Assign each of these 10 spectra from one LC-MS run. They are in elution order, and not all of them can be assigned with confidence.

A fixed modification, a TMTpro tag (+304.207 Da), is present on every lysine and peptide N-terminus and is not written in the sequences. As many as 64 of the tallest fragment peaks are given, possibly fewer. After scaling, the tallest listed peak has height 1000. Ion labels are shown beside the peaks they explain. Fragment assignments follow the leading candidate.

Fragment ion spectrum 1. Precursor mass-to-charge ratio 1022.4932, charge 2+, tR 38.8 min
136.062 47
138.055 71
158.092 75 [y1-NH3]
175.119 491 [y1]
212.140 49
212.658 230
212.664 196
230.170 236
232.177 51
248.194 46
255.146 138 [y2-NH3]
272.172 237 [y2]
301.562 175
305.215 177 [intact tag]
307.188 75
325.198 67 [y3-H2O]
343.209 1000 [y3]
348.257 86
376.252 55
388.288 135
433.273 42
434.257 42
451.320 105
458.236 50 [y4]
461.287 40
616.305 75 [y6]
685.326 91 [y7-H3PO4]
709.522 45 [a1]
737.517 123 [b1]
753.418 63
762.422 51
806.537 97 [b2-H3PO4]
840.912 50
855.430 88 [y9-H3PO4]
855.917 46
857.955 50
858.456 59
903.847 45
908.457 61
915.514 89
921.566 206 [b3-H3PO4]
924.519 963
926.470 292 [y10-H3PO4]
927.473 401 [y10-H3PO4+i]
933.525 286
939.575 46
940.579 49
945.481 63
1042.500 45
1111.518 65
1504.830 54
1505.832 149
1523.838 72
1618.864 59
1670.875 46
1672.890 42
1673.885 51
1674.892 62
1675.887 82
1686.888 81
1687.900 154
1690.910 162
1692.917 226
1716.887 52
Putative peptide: KS[Phospho]DAGIS[Phospho]SADAPR isolated at M+1
Estimated confidence: 95%
Chemical formula: C67[13C]14H139N19[15N]4O33P2
Bonds covered: 6 of 12
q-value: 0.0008
Organism: Mus musculus

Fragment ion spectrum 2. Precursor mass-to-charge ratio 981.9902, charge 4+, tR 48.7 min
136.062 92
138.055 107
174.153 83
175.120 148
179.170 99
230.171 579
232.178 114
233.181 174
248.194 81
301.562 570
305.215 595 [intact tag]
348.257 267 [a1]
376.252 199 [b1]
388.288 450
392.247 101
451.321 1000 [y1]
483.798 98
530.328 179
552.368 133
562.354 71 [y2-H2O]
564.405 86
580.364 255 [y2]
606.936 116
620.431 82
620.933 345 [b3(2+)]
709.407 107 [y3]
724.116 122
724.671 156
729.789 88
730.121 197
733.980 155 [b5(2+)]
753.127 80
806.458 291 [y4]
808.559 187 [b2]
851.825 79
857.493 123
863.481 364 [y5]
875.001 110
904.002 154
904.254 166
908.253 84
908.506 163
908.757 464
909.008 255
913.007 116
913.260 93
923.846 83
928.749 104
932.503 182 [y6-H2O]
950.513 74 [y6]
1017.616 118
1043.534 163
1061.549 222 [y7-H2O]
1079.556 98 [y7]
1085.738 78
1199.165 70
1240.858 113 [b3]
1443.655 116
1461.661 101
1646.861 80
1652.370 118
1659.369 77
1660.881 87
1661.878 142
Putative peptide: AKKPESS[Phospho]KDS[Phospho]S[Phospho]EDESGPEEK
Estimated confidence: 25%
Also possible: AKKPES[Phospho]SKDS[Phospho]S[Phospho]EDESGPEEK (prob. 20%); AKKPES[Phospho]S[Phospho]KDS[Phospho]SEDESGPEEK (prob. 20%); AKKPES[Phospho]S[Phospho]KDSS[Phospho]EDESGPEEK (prob. 15%)
The peaks do not settle the modification site.

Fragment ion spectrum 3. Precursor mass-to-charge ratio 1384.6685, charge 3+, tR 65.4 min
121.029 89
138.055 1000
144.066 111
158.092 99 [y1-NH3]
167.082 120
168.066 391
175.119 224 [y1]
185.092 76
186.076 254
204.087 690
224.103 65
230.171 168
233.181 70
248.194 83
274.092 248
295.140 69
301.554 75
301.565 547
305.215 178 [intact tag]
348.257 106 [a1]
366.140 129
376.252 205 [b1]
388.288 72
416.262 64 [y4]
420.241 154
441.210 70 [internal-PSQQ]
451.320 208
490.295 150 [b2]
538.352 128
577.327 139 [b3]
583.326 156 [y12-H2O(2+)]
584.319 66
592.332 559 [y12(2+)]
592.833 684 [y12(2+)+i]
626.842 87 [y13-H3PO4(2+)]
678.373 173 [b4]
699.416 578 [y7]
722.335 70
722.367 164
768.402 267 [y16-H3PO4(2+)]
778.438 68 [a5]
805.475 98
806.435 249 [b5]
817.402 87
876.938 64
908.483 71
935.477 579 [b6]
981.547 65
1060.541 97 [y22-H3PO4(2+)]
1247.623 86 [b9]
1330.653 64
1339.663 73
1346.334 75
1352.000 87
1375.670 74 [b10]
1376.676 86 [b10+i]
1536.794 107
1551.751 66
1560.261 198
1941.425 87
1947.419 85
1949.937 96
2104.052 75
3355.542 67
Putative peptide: ANSTQEPSQQPASSGASPLSASEGPES[Phospho]PGSSRPSVAGLR isolated at M+2
Estimated confidence: 65%
Also possible: ANSTQEPSQQPASSGASPLSASEGPESPGSS[Phospho]RPSVAGLR isolated at M+2 (prob. 10%); ANSTQEPSQQPASSGASPLSASEGPESPGS[Phospho]SRPSVAGLR isolated at M+2 (prob. 10%)
The peaks do not settle the modification site.
Organism: Mus musculus

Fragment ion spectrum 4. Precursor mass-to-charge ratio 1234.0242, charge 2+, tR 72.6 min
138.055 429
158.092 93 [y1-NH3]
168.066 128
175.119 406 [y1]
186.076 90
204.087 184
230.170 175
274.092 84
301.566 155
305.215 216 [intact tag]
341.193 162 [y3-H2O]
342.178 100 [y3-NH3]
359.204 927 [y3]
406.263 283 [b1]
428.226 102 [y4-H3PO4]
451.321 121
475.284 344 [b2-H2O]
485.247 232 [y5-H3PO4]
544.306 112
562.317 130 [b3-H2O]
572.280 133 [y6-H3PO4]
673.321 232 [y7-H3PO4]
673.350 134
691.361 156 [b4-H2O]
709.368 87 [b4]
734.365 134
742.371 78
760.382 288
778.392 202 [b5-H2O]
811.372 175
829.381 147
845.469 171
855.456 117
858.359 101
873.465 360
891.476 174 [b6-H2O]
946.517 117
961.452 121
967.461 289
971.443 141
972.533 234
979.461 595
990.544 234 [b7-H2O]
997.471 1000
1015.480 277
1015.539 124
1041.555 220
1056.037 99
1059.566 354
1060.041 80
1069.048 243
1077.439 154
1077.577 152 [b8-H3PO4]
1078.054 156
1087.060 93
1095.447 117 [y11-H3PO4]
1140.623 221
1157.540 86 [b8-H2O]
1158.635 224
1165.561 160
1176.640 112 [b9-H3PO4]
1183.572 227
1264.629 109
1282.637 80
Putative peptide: TSSESIVS[Phospho]VPASS[Phospho]TSGS[Phospho]PSR
Estimated confidence: 60%
Also possible: TSSESIVS[Phospho]VPAS[Phospho]STSGS[Phospho]PSR (prob. 35%)
The peaks do not settle the modification site.
Organism: Mus musculus

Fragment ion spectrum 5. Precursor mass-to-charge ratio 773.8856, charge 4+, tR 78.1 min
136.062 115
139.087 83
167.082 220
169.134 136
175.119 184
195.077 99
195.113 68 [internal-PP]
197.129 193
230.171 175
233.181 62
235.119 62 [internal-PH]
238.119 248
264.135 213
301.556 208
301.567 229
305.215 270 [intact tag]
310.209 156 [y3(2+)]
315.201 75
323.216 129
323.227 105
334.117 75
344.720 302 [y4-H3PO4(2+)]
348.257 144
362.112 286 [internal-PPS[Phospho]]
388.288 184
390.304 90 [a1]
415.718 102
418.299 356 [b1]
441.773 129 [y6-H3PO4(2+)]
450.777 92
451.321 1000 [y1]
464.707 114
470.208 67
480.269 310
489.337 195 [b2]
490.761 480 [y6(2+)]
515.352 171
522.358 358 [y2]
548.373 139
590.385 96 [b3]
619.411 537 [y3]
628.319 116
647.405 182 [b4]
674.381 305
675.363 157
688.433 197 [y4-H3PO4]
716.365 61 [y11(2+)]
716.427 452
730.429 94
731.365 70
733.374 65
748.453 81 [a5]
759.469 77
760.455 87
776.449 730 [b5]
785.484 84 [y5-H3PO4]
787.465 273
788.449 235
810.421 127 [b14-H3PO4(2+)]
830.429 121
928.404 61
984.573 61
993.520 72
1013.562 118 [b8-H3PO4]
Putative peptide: LATGEPAS[Phospho]PHDSLGHSGLPPS[Phospho]PAK isolated at M+1
Estimated confidence: 90%
Also possible: LATGEPASPHDS[Phospho]LGHSGLPPS[Phospho]PAK isolated at M+1 (prob. 5%)
The peaks do not settle the modification site.
Chemical formula: C117[13C]14H211N31[15N]4O46P2
Bonds covered: 10 of 23
Organism: Mus musculus

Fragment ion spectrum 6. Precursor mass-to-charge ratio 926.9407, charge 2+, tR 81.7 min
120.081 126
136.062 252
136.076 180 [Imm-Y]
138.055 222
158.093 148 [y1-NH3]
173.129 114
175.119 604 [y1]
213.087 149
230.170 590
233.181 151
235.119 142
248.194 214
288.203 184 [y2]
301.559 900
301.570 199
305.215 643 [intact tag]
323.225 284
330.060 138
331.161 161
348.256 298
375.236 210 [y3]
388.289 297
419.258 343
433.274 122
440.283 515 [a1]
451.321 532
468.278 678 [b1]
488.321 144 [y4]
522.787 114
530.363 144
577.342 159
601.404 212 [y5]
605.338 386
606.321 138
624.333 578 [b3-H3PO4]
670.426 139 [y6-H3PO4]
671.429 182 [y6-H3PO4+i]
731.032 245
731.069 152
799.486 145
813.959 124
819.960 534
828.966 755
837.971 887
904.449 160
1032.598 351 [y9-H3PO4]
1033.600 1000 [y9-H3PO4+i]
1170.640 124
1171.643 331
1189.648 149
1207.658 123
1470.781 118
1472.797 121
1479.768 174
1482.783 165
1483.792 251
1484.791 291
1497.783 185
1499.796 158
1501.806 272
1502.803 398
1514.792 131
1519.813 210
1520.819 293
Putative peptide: YSS[Phospho]PHQS[Phospho]LLSIR isolated at M+1
Estimated confidence: 75%

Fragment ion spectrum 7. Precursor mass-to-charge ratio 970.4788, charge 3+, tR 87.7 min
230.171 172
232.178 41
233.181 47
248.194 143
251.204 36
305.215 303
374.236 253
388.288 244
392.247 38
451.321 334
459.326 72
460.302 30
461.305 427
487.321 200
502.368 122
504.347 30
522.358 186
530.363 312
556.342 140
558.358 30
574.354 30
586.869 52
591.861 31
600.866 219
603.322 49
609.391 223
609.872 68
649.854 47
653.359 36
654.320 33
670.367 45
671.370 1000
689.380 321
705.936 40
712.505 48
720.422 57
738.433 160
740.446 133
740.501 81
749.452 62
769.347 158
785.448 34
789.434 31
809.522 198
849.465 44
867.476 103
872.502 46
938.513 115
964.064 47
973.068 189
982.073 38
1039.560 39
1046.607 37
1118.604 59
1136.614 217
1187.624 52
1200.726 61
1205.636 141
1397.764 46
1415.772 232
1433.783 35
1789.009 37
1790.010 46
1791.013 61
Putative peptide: unknown

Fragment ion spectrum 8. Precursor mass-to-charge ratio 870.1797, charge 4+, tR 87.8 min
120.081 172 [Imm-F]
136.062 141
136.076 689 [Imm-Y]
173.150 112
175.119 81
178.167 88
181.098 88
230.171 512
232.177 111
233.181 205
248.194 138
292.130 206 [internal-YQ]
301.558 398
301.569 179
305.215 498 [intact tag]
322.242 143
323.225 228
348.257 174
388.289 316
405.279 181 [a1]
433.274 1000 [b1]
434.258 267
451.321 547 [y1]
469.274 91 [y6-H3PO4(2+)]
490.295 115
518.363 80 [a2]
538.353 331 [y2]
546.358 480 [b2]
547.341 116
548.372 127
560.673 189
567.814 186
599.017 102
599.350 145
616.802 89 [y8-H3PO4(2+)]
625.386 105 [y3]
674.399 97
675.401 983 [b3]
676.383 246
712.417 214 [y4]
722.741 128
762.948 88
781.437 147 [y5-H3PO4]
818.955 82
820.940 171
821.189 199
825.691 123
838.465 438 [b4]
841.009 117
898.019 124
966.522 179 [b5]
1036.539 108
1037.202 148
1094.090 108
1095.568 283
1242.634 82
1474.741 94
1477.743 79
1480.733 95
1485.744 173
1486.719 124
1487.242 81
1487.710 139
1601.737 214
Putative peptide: QLEYQQFEDDKLS[Phospho]QRS[Phospho]SSSK isolated at M+2
Estimated confidence: 50%
Also possible: QLEYQQ[Deamidated]FEDDKLSQRS[Phospho]S[Phospho]SSK isolated at M+1 (prob. 40%)

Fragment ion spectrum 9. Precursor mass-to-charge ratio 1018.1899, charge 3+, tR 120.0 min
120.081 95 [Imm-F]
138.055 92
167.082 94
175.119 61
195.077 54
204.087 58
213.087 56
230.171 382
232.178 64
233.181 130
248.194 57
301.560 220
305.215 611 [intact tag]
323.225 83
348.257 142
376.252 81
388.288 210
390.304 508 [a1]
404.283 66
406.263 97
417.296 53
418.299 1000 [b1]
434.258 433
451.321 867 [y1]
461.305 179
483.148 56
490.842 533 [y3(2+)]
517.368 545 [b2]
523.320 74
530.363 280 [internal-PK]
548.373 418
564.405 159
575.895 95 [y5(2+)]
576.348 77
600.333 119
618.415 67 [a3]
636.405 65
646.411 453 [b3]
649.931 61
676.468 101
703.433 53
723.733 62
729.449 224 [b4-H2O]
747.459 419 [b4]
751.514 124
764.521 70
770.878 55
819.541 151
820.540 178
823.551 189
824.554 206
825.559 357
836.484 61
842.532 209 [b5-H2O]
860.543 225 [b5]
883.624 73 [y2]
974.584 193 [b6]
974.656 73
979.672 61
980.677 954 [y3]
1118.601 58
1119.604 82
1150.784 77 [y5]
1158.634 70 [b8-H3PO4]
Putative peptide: IVETINS[Phospho]DS[Phospho]DSEFGIPKK isolated at M+1
Estimated confidence: 40%
Also possible: IVETINS[Phospho]DSDS[Phospho]EFGIPKK isolated at M+1 (prob. 30%); IVETINSDS[Phospho]DS[Phospho]EFGIPKK isolated at M+1 (prob. 25%)
The peaks do not settle the modification site.
Organism: Mus musculus

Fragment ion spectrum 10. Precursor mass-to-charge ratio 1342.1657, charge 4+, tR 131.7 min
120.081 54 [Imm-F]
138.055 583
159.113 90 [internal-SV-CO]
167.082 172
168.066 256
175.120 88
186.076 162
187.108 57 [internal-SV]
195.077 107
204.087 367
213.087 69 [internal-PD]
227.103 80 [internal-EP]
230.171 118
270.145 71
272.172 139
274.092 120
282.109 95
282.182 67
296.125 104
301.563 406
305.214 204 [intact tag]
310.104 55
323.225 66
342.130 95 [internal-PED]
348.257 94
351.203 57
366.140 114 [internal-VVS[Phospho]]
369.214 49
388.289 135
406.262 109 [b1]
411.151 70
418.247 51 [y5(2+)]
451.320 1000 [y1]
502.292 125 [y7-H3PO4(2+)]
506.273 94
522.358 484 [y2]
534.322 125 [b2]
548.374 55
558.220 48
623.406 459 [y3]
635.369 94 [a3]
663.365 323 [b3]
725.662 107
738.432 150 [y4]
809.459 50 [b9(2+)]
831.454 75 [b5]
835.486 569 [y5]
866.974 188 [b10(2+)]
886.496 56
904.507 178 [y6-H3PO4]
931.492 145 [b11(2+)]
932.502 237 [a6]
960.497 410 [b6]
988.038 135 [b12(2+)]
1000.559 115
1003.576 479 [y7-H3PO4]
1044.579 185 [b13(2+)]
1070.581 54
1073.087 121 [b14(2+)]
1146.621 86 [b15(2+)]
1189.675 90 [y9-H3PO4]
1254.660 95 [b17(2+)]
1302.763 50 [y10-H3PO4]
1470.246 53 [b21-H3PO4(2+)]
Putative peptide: TQEPAEPQKDELLGFTDQSFS[Phospho]PEDAESLSVLSVVS[Phospho]PDTAK isolated at M+1
Estimated confidence: 60%
Also possible: TQEPAEPQKDELLGFTDQS[Phospho]FSPEDAESLSVLSVVS[Phospho]PDTAK isolated at M+1 (prob. 20%); TQEPAEPQKDELLGFTDQSFSPEDAES[Phospho]LSVLSVVS[Phospho]PDTAK isolated at M+1 (prob. 5%); TQEPAEPQKDELLGFTDQSFSPEDAESLS[Phospho]VLSVVS[Phospho]PDTAK isolated at M+1 (prob. 5%)
The peaks do not settle the modification site.
Organism: Mus musculus

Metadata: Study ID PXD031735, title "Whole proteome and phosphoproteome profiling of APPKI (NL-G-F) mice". organism=Mus musculus. Sample details: material: brain. The proteins underwent trypsin digestion. Setup: Q Exactive HF, HCD.